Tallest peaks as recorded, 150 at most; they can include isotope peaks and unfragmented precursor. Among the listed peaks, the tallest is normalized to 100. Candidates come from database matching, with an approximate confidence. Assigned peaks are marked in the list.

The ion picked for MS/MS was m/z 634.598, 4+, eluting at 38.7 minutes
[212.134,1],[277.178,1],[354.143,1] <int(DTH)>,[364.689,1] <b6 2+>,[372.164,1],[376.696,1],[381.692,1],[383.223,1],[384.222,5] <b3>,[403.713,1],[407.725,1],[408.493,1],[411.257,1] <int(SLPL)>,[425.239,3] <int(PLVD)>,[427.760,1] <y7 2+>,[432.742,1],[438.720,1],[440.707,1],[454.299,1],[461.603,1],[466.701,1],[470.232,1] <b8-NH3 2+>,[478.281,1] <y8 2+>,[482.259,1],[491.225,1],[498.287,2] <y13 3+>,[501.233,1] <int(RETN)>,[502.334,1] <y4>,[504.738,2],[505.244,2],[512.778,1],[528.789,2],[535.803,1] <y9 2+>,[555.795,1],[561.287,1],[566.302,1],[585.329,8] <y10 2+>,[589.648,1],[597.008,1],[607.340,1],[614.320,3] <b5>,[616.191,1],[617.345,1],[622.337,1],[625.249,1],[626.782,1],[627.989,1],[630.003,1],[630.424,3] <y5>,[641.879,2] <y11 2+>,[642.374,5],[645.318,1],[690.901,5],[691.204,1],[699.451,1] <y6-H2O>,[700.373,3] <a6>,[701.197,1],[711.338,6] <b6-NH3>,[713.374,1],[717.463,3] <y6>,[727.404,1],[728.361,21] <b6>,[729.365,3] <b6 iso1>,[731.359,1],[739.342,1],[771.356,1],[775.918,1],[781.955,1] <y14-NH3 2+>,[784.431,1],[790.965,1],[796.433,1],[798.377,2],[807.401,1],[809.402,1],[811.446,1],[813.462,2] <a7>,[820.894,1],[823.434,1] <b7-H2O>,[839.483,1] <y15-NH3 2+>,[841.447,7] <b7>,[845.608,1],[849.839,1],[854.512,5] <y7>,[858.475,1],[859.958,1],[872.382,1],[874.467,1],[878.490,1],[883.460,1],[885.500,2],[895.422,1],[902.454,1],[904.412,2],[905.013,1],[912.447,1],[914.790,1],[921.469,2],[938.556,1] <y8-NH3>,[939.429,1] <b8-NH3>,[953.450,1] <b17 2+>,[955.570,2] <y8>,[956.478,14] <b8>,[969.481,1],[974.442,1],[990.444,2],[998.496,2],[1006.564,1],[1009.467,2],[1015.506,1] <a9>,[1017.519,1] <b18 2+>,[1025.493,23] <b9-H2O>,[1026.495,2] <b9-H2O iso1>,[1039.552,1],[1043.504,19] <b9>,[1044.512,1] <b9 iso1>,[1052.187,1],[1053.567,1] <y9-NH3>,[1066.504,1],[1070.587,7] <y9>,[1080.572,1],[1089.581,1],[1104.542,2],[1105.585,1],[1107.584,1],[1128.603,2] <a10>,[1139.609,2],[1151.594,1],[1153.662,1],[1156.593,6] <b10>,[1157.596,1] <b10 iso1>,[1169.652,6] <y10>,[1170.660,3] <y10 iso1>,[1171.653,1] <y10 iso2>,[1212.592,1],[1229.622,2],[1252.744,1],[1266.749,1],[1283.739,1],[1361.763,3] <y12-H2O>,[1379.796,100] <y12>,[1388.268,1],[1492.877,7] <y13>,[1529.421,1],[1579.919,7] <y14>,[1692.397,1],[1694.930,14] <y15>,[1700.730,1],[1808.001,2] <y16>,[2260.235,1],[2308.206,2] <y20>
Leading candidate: NLRETNLDSLPLVDTHSKRTLL - 0.99
Molecular formula: C109H187N33O36; Calculated monoisotopic mass: 2534.3816 Da; Explained intensity: 75%; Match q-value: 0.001; Source protein: Vimentin (VIM, P08670); Taxon: Homo sapiens; Stretches of unproven order: N1-L2, E4-T5, R19-L22

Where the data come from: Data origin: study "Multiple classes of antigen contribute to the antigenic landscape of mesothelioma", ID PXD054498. Organism: Homo sapiens. Sample conditions: material: pleural effusion cells; clinical group: epithelioid malignant pleural mesothelioma; extract: HLA class I peptides (W6/32 immunoprecipitation). Data were acquired on peptides that had not been treated with a protease. Analysis was carried out on Bruker Daltonics timsTOF series.